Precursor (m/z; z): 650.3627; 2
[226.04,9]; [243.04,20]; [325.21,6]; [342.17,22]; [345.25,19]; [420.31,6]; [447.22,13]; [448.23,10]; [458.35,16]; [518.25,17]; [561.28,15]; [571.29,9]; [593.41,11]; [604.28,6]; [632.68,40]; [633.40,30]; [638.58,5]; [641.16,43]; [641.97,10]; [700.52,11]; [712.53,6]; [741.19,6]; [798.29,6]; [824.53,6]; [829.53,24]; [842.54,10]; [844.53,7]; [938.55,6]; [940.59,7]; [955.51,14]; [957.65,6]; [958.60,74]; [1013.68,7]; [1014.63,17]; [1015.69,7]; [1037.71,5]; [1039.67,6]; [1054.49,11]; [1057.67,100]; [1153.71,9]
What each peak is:
y(3) +VVK	345.25
y(4) +I	458.35
y(6) +EL	700.52
y(7) +E	829.53
y(8) +E	958.60
y(9) +V	1057.67
y(10)++ +Q	593.41
b(2) +NQ	243.04
b(3) +V	342.17
b(7)	842.54
b(8) +I	955.51
b(9) +V	1054.49
b(10) +V	1153.71
y(8)-H2O	940.59
y(9)-H2O	1039.67
b(2)-NH3	226.04
b(3)-NH3	325.21
b(7)-H2O	824.53
b(8)-NH3	938.55
p-H2O++	641.16
Proposed sequence: NQVEEELIVVK
Certainty: very high
Not ruled out: none in contention
Modified residues: none
Calculated monoisotopic mass: 1298.7082 Da
Intensity explained: 65%
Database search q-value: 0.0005
Protein match: ATP synthase subunit delta (atpH, P37811)
Organism: Bacillus subtilis
Order not fixed by the main ion series: E6-L7

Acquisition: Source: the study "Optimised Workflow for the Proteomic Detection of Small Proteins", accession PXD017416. The sample was taken from Bacillus subtilis subsp. subtilis str. 168. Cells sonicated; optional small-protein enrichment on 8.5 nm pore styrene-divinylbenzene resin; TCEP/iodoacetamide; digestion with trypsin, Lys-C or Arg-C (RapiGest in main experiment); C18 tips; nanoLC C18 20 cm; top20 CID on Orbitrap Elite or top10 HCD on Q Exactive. The peptides result from digestion with trypsin. Acquired with CID fragmentation. Fragment tolerance: 0.5 m/z.